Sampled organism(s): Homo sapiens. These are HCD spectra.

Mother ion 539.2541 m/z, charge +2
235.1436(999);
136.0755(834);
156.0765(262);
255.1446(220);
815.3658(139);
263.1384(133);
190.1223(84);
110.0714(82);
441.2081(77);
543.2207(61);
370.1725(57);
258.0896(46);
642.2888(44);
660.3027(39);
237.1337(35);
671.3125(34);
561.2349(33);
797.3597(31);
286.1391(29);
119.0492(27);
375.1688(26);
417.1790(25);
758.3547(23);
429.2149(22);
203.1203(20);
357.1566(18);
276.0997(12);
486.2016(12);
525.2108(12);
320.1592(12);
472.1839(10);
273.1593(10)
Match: YVGSMVADVH [99%]
Modified residues: none | Monoisotopic mass: 1076.4961 Da | Precursor mass error: -2.3 ppm | Observed mass: 1076.494 Da | Stretches of unproven order: Y1-V2, M5-V6
Marked peaks: 235.1436 -> a2; 136.0755 -> immonium Y; 156.0765 -> y1; 255.1446 -> y2; 815.3658 -> y8; 263.1384 -> b2; 110.0714 -> immonium H; 441.2081 -> y4; 370.1725 -> y3; 258.0896 -> internal-GSM-H2O; 237.1337 -> y2-H2O; 671.3125 -> y6; 797.3597 -> y8-H2O; 286.1391 -> internal-VAD; 375.1688 -> internal-VGSM; 417.1790 -> internal-MVAD; 758.3547 -> y7; 276.0997 -> internal-GSM; 320.1592 -> b3